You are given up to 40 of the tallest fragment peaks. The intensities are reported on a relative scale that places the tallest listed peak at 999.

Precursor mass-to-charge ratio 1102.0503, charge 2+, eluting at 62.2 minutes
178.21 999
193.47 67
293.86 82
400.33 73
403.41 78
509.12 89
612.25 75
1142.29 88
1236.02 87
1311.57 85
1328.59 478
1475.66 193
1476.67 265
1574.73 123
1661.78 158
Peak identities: 1328.59 [y11], 1475.66 [y12], 1574.73 [y13], 1661.78 [y14], 1311.57 [y11-NH3], 1476.67 [y12 13C]
Rank 1: LVSK(+114.04)SVFPEQANNNEWAR
How sure: low

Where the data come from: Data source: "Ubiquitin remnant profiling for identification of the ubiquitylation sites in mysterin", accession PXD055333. Sample species: Homo sapiens. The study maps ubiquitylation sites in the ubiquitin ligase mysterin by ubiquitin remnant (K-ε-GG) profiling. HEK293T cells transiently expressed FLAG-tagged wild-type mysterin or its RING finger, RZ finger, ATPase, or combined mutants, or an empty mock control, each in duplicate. Experimental condition: strain: HEK293T; material: cells; genotype: mysterin ATPase mutant (K2426A/K2775A) overexpression; extract: K-ε-GG ubiquitin remnant peptide enrichment. The digestion used trypsin. The peptide ions were fragmented by HCD; the mass spectrometer was Orbitrap Fusion Lumos.